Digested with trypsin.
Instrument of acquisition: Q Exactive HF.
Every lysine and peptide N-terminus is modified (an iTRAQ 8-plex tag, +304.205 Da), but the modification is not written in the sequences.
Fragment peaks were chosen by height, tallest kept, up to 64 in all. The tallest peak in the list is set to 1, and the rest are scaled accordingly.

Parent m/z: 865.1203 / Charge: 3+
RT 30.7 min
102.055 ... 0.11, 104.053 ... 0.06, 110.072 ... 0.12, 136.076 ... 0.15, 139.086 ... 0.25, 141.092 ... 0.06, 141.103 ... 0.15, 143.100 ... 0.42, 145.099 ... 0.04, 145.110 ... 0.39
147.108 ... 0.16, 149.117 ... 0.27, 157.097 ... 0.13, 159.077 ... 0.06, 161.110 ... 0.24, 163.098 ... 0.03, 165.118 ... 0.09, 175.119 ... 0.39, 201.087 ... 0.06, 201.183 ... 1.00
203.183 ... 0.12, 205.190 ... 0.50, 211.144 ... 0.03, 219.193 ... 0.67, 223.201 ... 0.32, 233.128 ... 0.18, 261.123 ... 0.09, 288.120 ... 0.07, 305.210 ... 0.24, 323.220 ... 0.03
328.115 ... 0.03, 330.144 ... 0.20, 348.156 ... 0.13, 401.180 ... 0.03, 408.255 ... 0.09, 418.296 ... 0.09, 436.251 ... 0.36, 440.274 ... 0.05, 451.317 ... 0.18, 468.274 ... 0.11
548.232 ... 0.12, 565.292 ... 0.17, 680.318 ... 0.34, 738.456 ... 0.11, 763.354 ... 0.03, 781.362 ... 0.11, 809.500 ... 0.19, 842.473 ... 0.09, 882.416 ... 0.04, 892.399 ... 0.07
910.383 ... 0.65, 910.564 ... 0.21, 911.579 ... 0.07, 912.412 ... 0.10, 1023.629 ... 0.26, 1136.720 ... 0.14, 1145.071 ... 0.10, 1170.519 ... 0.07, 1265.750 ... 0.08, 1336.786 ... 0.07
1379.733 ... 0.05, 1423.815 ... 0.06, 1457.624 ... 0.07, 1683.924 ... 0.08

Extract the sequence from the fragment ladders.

Precursor m/z 865.1203, charge 3+, neutral mass 2592.339 Da.

y series, read from the C-terminus, beginning at water plus a proton (19.018):
y1 175.119: +156.101 = R
y3 738.456: +563.337 = maybe K(+304.21) + M; order not shown
y4 809.500: +71.044 = A
y6 1023.629: +214.129 = maybe L/I + T; order not shown
y7 1136.720: +113.091 = L/I
y8 1265.750: +129.030 = E
y9 1336.786: +71.036 = A
y10 1423.815: +87.029 = S
y12 1683.924: +260.109 = maybe L/I + M(+15.99), or P + Y; order not shown
Beyond the last y ion, up to the whole peptide (MH+): 909.42 = unidentified residues

b series | from N-terminus | start H+ (1.007):
b1 436.251: +435.244 = M with the terminal +304.21
b2 565.292: +129.041 = E
b3 680.318: +115.026 = D
b4 781.362: +101.044 = T
b? 1170.519: +389.157 = unidentified residues
b? 1457.624: +287.105 = unidentified residues

Given the precursor mass, the b ion at 781.362 and the y ion at 1683.924 break bonds that are 129.07 apart: E

These singly charged ions give only part of the sequence: MEDTE[gap 260.109]SAEL[gap 214.129]A[gap 563.337]R. Leu and Ile weigh the same, so both are written L.

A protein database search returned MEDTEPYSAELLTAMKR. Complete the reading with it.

- PY: calculated 260.116, observed 260.109
- LT: calculated 214.132, observed 214.129
- MK(itraq8): calculated 563.341, observed 563.337
Total: 2592.339 Da calculated, 2592.339 Da from the precursor.

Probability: 99%
Ions assigned: imm. E (102.055) | imm. M (104.053) | imm. Y (136.076) | y1 (175.119) | internal SAE (288.120) | tag ion (305.210) | internal PYS-H2O (330.144) | internal PYS (348.156) | a1 (408.255) | b1 (436.251) | internal PYSAE (548.232) | b2 (565.292) | b3 (680.318) | y3 (738.456) | b4-H2O (763.354) | b4 (781.362) | y4 (809.500) | y12++ (842.473) | b5-H2O (892.399) | y6 (1023.629) | y7 (1136.720) | b7 (1170.519) | y8 (1265.750) | y9 (1336.786) | y10 (1423.815) | b10 (1457.624) | y12 (1683.924)